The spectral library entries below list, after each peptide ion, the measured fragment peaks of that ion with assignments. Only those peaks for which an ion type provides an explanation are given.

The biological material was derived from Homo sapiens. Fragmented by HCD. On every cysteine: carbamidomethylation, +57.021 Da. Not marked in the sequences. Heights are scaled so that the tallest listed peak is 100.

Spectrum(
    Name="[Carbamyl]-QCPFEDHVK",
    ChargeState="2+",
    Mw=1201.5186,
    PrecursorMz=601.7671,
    msms=[(110.071,18,"immonium H"),(120.081,14,"immonium F"),(129.102,8,"y1-H2O+"),(130.086,10,"y1-NH3+"),(133.043,18,"immonium C(cam)"),(144.076,29,"a1+"),(147.112,13,"y1+"),(172.071,100,"b1+"),(237.133,6,"internal-HV"),(246.180,10,"y2+"),(315.074,10,"b2-NH3+"),(332.100,19,"b2+"),(383.239,17,"y3+"),(436.218,15,"y7++"),(479.175,7,"b7++"),(489.196,5,"internal-PFED"),(498.270,11,"y4+"),(516.232,5,"y8++"),(626.255,18,"internal-PFEDH"),(774.372,20,"y6+"),(853.415,7,"y7-H2O+"),(871.428,59,"y7+"),(1031.459,17,"y8+")]
)
Probability correct: 99%